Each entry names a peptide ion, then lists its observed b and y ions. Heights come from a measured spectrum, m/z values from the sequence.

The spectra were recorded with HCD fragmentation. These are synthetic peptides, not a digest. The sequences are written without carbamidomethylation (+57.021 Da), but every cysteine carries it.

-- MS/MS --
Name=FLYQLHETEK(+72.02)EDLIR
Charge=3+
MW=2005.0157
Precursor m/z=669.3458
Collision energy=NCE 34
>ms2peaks
175.1190 85 = y1
261.1598 80 = b2
288.2030 23 = y2
401.2871 87 = y3
516.3140 47 = y4
552.2817 26 = b4
645.3566 58 = y5
671.3359 58 = y10 2+
727.8779 16 = y11 2+
745.8618 22 = b11 2+
803.3752 17 = b12 2+
845.4727 50 = y6
873.4388 41 = y13 2+
931.4672 43 = b7
974.5153 29 = y7
1032.5149 12 = b8
1075.5630 100 = y8
1204.6056 99 = y9
1341.6644 46 = y10
1454.7485 20 = y11

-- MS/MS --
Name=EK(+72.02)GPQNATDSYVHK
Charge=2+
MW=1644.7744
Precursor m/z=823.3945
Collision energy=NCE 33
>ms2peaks
147.1128 23 = y1
284.1717 80 = y2
330.1660 34 = b2
383.2401 20 = y3
387.1874 19 = b3
546.3035 14 = y4
612.2988 5 = b5
630.3044 33 = y11 2+
633.3355 45 = y5
658.8151 26 = y12 2+
748.3624 34 = y6
758.8732 6 = y13 2+
849.4101 60 = y7
920.4472 56 = y8
1034.4901 81 = y9
1162.5487 12 = y10
1259.6014 37 = y11
1316.6229 100 = y12

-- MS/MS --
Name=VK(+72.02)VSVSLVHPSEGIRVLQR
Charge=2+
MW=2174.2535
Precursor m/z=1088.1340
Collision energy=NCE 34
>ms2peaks
175.1190 33 = y1
300.1918 82 = b2
399.2602 3 = b3
486.2922 9 = b4
585.3607 32 = b5
672.3926 6 = b6
785.4767 12 = b7
884.5452 7 = b8
1291.7229 100 = y11
1390.7914 63 = y12
1590.9075 25 = y14
1876.0763 13 = y17

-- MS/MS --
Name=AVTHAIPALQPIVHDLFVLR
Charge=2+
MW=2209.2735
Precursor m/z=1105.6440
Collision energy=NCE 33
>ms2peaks
175.1190 26 = y1
409.2194 28 = b4
480.2565 100 = b5
593.3406 31 = b6
647.4239 18 = y5
1208.7150 13 = y10
1617.9475 50 = y14

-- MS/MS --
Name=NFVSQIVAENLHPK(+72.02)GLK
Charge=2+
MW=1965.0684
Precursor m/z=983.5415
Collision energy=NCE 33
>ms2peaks
147.1128 16 = y1
262.1186 64 = b2
317.2183 7 = y3
361.1870 57 = b3
448.2191 7 = b4
517.3344 5 = y4
614.3872 100 = y5
639.3643 6 = y11 2+
689.3617 7 = b6
751.4461 20 = y6
864.5302 9 = y7
978.5731 15 = y8
1107.6157 16 = y9
1178.6528 37 = y10
1277.7212 39 = y11
1390.8053 14 = y12
1605.8959 24 = y14

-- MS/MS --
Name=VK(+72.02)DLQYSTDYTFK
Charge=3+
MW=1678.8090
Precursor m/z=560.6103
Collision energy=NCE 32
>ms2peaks
147.1128 100 = y1
264.6550 3 = b4 2+
294.1812 28 = y2
300.1918 44 = b2
328.6843 7 = b5 2+
395.2289 23 = y3
415.2187 84 = b3
528.3028 56 = b4
558.2922 35 = y4
633.3060 10 = y10 2+
643.3010 2 = b10 2+
656.3614 34 = b5
673.3192 38 = y5
774.3668 36 = y6
861.3989 71 = y7
906.4567 5 = b7
1007.5044 5 = b8
1024.4622 19 = y8

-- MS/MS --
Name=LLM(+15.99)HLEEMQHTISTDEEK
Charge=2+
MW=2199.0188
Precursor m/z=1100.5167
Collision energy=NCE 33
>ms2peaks
147.1128 24 = y1
227.1754 25 = b2
276.1554 21 = y2
374.2108 30 = b3
511.2697 28 = b4
520.2249 27 = y4
708.3046 100 = y6
821.3887 51 = y7
913.9149 27 = y15 2+
1059.4952 47 = y9
1141.5381 25 = b9

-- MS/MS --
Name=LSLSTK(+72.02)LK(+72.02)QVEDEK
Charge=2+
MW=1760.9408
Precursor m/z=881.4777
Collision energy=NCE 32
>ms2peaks
147.1128 25 = y1
201.1234 73 = b2
276.1554 41 = y2
314.2074 25 = b3
391.1823 41 = y3
401.2395 13 = b4
502.2871 17 = b5
520.2249 49 = y4
619.2933 45 = y5
630.8377 13 = y9 2+
681.3616 11 = y10 2+
702.4033 19 = b6
724.8776 2 = y11 2+
747.3519 59 = y6
781.4196 6 = y12 2+
815.4873 6 = b7
824.9356 1 = y13 2+
947.4680 100 = y7
1015.6034 1 = b8
1060.5521 72 = y8
1143.6620 1 = b9
1242.7303 1 = b10
1260.6682 45 = y9
1361.7158 35 = y10
1371.7729 1 = b11
1448.7479 48 = y11
1561.8319 5 = y12
1648.8640 3 = y13

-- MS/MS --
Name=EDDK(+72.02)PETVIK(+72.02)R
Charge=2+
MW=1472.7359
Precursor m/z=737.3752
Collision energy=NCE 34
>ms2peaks
175.1190 69 = y1
245.0768 37 = b2
360.1038 15 = b3
375.2350 11 = y2
457.7689 4 = y7 2+
488.3191 13 = y3
587.3875 5 = y4
688.4352 13 = y5
817.4778 10 = y6
914.5306 100 = y7

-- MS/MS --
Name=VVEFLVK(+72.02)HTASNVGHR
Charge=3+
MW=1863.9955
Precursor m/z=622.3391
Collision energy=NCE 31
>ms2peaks
175.1190 100 = y1
199.1441 84 = b2
328.1867 14 = b3
335.1750 1 = y6 2+
369.1993 19 = y3
468.2677 28 = y4
475.2551 1 = b4
489.7468 17 = y9 2+
582.3107 25 = y5
588.3392 4 = b5
589.8049 48 = y10 2+
639.3391 44 = y11 2+
695.8811 11 = y12 2+
740.3798 8 = y7
769.4153 40 = y13 2+
833.9366 57 = y14 2+
841.4275 35 = y8
883.4708 8 = y15 2+
978.4864 46 = y9
1178.6025 20 = y10
1196.6674 1 = b10
1277.6709 4 = y11

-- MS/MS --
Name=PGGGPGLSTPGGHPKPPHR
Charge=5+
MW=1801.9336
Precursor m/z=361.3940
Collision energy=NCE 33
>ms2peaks
155.0815 14 = b2
175.1190 36 = y1
205.1190 2 = y3 2+
212.1030 20 = b3
244.4819 2 = y6 3+
253.6453 22 = y4 2+
269.1244 50 = b4
312.1779 7 = y2
317.6928 1 = y5 2+
360.5334 8 = y10 3+
366.1772 7 = b5
366.2192 4 = y6 2+
394.2160 1 = y11 3+
409.2306 28 = y3
423.1987 41 = b6
423.2267 1 = y12 3+
434.7487 2 = y7 2+
463.2594 1 = y8 2+
491.7701 14 = y9 2+
506.2834 100 = y4
531.2866 1 = y16 3+
536.2827 4 = b7
540.2965 26 = y10 2+
634.3784 7 = y5
731.4311 80 = y6
925.5115 1 = y8
982.5330 2 = y9

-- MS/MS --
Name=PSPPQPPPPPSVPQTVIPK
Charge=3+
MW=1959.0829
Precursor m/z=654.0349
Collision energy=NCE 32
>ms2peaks
147.1128 100 = y1
185.0921 66 = b2
244.1656 34 = y2
282.1448 9 = b3
357.2496 2 = y3
379.1976 17 = b4
391.7422 5 = y7 2+
507.2562 81 = b5
533.3188 5 = y10 2+
604.3090 19 = b6
630.3715 43 = y12 2+
685.4243 6 = y6
727.4243 6 = y14 2+
782.4771 33 = y7
798.4145 10 = b8
895.4672 18 = b9
1065.6302 40 = y10
1079.5520 3 = b11
1162.6830 21 = y11
1178.6205 2 = b12
1259.7358 3 = y12

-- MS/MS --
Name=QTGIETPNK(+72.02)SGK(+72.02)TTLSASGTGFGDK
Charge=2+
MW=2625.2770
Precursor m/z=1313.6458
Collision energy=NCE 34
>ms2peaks
147.1128 23 = y1
230.1135 42 = b2
262.1397 13 = y2
287.1350 21 = b3
319.1612 31 = y3
400.2191 14 = b4
466.2296 36 = y4
523.2511 53 = y5
624.2988 25 = y6
681.3203 42 = y7
768.3522 56 = y8
839.3893 52 = y9
926.4214 100 = y10
1039.5055 25 = y11
1140.5531 54 = y12
1241.6008 51 = y13
1498.7384 27 = y15
1585.7704 45 = y16
1996.9822 46 = y19